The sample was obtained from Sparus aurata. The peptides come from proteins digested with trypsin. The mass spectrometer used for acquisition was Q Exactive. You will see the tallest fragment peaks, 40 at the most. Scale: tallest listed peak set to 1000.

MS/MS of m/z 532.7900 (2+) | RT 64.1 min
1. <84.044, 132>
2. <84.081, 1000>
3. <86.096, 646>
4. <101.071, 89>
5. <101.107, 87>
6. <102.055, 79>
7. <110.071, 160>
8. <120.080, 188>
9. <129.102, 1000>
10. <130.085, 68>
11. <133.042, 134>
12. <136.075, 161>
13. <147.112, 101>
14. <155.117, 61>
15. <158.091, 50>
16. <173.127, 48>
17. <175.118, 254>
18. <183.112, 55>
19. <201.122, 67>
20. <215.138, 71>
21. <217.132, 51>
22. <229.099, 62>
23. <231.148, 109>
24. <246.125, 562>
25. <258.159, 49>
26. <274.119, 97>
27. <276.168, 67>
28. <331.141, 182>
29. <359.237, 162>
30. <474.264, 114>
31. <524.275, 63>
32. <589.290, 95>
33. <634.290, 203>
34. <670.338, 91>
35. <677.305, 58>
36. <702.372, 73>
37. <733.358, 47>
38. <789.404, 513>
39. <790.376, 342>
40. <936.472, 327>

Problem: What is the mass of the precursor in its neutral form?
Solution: Evaluating 2 × (m/z − 1.00728) gives 1063.565 Da.

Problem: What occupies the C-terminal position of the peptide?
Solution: Arginine (R).

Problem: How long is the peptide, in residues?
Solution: Length: 9 residues.

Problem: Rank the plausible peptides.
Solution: KFSIDDALR (0.99)

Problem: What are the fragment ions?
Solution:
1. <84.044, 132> unassigned
2. <84.081, 1000> imm K-NH3
3. <86.096, 646> imm L/I
4. <101.071, 89> unassigned
5. <101.107, 87> a1+
6. <102.055, 79> unassigned
7. <110.071, 160> unassigned
8. <120.080, 188> imm F
9. <129.102, 1000> unassigned
10. <130.085, 68> unassigned
11. <133.042, 134> unassigned
12. <136.075, 161> unassigned
13. <147.112, 101> unassigned
14. <155.117, 61> unassigned
15. <158.091, 50> y1-NH3+
16. <173.127, 48> unassigned
17. <175.118, 254> y1+
18. <183.112, 55> unassigned
19. <201.122, 67> unassigned
20. <215.138, 71> unassigned
21. <217.132, 51> unassigned
22. <229.099, 62> unassigned
23. <231.148, 109> unassigned
24. <246.125, 562> unassigned
25. <258.159, 49> b2-H2O+
26. <274.119, 97> unassigned
27. <276.168, 67> b2+
28. <331.141, 182> unassigned
29. <359.237, 162> y3+
30. <474.264, 114> y4+
31. <524.275, 63> precursor-NH3++
32. <589.290, 95> y5+
33. <634.290, 203> unassigned
34. <670.338, 91> unassigned
35. <677.305, 58> unassigned
36. <702.372, 73> y6+
37. <733.358, 47> unassigned
38. <789.404, 513> y7+
39. <790.376, 342> unassigned
40. <936.472, 327> y8+

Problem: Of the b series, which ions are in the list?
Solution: b2.

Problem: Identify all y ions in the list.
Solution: y1, y3, y4, y5, y6, y7 and y8.

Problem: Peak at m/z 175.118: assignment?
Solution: The m/z 175.118 peak is y1+, meaning the last residue (R), charge 1+.